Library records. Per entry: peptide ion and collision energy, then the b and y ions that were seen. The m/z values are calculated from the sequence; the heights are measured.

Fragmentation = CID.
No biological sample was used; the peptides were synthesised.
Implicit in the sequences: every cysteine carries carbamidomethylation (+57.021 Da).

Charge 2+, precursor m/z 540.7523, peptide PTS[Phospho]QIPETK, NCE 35
[199.108,40] (b2)
[248.160,190] (y2)
[294.174,10] (y5++)
[366.106,50] (b3)
[377.203,10] (y3)
[474.256,880] (y4)
[492.226,1000] (y8++)
[494.165,50] (b4)
[587.340,90] (y5)
[607.249,320] (b5)
[704.302,20] (b6)
[715.398,50] (y6)
[833.344,120] (b7)
[882.397,50] (y7)
[934.392,20] (b8)
[983.445,20] (y8)

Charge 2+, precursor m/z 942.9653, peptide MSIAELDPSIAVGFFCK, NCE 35
[307.143,30] (y2)
[332.164,30] (b3)
[403.201,20] (b4)
[454.212,100] (y3)
[514.765,20] (y9++)
[532.244,40] (b5)
[601.280,50] (y4)
[645.328,100] (b6)
[658.302,440] (y5)
[757.370,160] (y6)
[760.355,530] (b7)
[777.387,50] (y14++)
[828.407,330] (y7)
[833.929,40] (y15++)
[857.407,10] (b8)
[877.445,10] (y16++)
[1028.523,30] (y9)
[1057.523,130] (b10)
[1125.576,1000] (y10)
[1128.561,70] (b11)
[1227.629,190] (b12)
[1240.603,530] (y11)
[1284.650,30] (b13)
[1353.687,220] (y12)
[1431.719,90] (b14)
[1482.730,90] (y13)
[1553.767,40] (y14)
[1578.787,40] (b15)
[1738.818,20] (b16)

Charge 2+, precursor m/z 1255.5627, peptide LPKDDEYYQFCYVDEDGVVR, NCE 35
[430.277,340] (y4)
[454.266,20] (b4)
[545.304,100] (y5)
[569.293,90] (b5)
[606.272,20] (y10++)
[650.298,150] (b10++)
[674.347,470] (y6)
[698.336,100] (b6)
[730.314,20] (b11++)
[789.374,350] (y7)
[861.399,220] (b7)
[888.442,200] (y8)
[1024.462,340] (b8)
[1040.928,20] (b16++)
[1051.505,340] (y9)
[1150.494,1000] (y18++)
[1152.521,390] (b9)
[1168.507,40] (b19++)
[1199.021,530] (y19++)
[1211.536,590] (y10)
[1299.589,300] (b10)
[1358.604,720] (y11)
[1459.620,160] (b11)
[1486.663,410] (y12)
[1622.683,130] (b12)
[1649.726,600] (y13)
[1721.752,210] (b13)
[1812.790,270] (y14)
[1836.779,340] (b14)
[1941.832,190] (y15)
[1965.821,80] (b15)

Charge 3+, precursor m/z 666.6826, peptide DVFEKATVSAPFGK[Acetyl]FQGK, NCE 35
[204.134,10] (y2)
[215.103,10] (b2)
[332.193,20] (y3)
[445.735,10] (b8++)
[475.758,1000] (y8++)
[479.261,70] (y4)
[489.251,30] (b9++)
[491.214,10] (b4)
[511.277,100] (y9++)
[524.769,70] (b10++)
[554.793,70] (y10++)
[573.295,40] (b11++)
[604.327,30] (y11++)
[619.309,20] (b5)
[646.830,60] (b12++)
[649.367,90] (y5)
[654.851,190] (y12++)
[690.346,20] (b6)
[706.388,140] (y6)
[754.417,10] (y14++)
[760.393,50] (b14++)
[791.393,30] (b7)
[818.938,30] (y15++)
[833.927,30] (b15++)
[853.457,60] (y7)
[890.462,80] (b8)
[892.473,210] (y16++)
[897.957,90] (b16++)
[926.467,40] (b17++)
[950.509,520] (y8)
[977.494,50] (b9)
[1021.547,20] (y9)
[1048.531,310] (b10)
[1108.579,20] (y10)

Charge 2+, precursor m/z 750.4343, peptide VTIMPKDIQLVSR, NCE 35
[262.151,20] (y2)
[314.207,40] (b3)
[361.219,10] (y3)
[445.248,20] (b4)
[474.303,30] (y4)
[479.788,40] (y8++)
[528.314,370] (y9++)
[593.834,230] (y10++)
[602.362,50] (y5)
[650.376,150] (y11++)
[670.396,10] (b6)
[700.900,70] (y12++)
[715.446,140] (y6)
[785.423,40] (b7)
[830.473,170] (y7)
[898.507,10] (b8)
[958.568,60] (y8)
[1026.565,10] (b9)
[1055.621,1000] (y9)
[1186.661,90] (y10)
[1238.718,10] (b11)
[1299.745,30] (y11)
[1325.750,10] (b12)

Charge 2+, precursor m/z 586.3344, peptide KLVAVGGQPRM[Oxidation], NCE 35
[242.186,58] (b2)
[284.694,35] (b6++)
[313.205,47] (b7++)
[341.255,116] (b3)
[380.692,12] (y7++)
[412.292,174] (b4)
[419.207,221] (y3)
[465.745,35] (y9++)
[503.811,81] (b10++)
[511.360,477] (b5)
[522.287,47] (y10++)
[547.266,47] (y4)
[568.382,186] (b6)
[604.287,174] (y5)
[625.403,35] (b7)
[661.309,1000] (y6)
[753.462,198] (b8)
[760.377,395] (y7)
[831.414,453] (y8)
[930.483,407] (y9)
[1006.616,23] (b10)
[1043.567,163] (y10)

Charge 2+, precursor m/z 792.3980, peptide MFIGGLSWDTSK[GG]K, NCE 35
[279.116,180] (b2)
[389.251,80] (y2)
[392.200,90] (b3)
[449.222,20] (b4)
[476.283,110] (y3)
[483.238,40] (y7++)
[506.243,140] (b5)
[539.780,20] (y8++)
[568.291,50] (y9++)
[577.330,320] (y4)
[596.801,150] (y10++)
[619.327,160] (b6)
[653.344,820] (y11++)
[692.357,320] (y5)
[706.359,100] (b7)
[719.345,20] (b12++)
[726.878,220] (y12++)
[878.437,520] (y6)
[892.439,60] (b8)
[965.469,1000] (y7)
[1007.466,150] (b9)
[1078.553,160] (y8)
[1108.513,30] (b10)
[1135.574,300] (y9)
[1192.596,840] (y10)
[1195.545,20] (b11)
[1305.680,180] (y11)
[1437.683,100] (b12)

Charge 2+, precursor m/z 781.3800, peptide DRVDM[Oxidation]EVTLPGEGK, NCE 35
[272.135,10] (b2)
[333.177,20] (y3)
[371.204,40] (b3)
[390.198,40] (y4)
[481.716,10] (b8++)
[486.231,230] (b4)
[487.251,990] (y5)
[538.258,10] (b9++)
[600.335,120] (y6)
[633.266,20] (b5)
[701.383,140] (y7)
[708.327,30] (b13++)
[723.867,460] (y13++)
[762.309,80] (b6)
[800.451,50] (y8)
[861.377,120] (b7)
[929.494,20] (y9)
[962.425,140] (b8)
[1075.509,1000] (b9)
[1076.529,560] (y10)
[1191.556,10] (y11)
[1229.583,20] (b11)
[1358.626,170] (b12)
[1415.647,40] (b13)